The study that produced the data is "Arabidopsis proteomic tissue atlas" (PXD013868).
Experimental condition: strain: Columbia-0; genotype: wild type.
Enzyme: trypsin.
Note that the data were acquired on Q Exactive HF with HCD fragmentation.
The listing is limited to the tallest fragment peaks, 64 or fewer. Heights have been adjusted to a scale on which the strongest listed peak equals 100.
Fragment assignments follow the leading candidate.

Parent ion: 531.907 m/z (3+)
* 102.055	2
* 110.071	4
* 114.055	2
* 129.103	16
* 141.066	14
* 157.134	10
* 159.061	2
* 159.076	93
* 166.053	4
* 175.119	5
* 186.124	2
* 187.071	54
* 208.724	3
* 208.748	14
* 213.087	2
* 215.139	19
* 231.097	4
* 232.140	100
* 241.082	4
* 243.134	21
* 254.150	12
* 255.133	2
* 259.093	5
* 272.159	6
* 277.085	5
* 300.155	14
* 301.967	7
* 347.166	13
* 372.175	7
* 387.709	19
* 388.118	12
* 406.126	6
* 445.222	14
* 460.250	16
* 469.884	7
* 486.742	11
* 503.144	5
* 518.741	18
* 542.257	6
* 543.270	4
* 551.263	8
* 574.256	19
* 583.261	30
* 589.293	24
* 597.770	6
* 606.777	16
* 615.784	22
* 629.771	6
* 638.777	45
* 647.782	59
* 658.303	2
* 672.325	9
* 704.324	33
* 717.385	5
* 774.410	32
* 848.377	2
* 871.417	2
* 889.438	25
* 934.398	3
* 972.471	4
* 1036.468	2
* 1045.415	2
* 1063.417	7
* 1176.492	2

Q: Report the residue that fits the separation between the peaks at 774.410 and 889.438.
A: The distance between the peaks is 115.028, which fits the residue mass of asparagine (N) with deamidation, 115.027.

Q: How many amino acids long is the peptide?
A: 14 residues.

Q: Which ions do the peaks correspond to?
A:
175.12: y1
232.14: y2
347.17: y3
460.25: y4
589.29: y5
717.39: y6
774.41: y7
387.71: y7^2
889.44: y8
445.22: y8^2
1036.47: y9
518.74: y9^2
583.26: y10^2
647.78: y11^2
704.32: y12^2
469.88: y12^3
187.07: b2
300.16: b3
972.47: y9-CH4SO
486.74: y9-CH4SO^2
551.26: y10-CH4SO^2
574.26: y10-H2O^2
615.78: y11-CH4SO^2
638.78: y11-H2O^2
672.33: y12-CH4SO^2
159.08: a2
272.16: a3
186.12: int GK
215.14: int IE-CO
231.10: int EE-CO
241.08: int EE-H2O
243.13: int IE
259.09: int EE
277.09: int EM(+15.99)
372.18: int IEE
388.12: int EEM(+15.99)-H2O
406.13: int EEM(+15.99)
102.06: immonium E

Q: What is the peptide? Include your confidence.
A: DAIEEM(+15.99)N(+0.98)GKELDGR
Probability: 0.99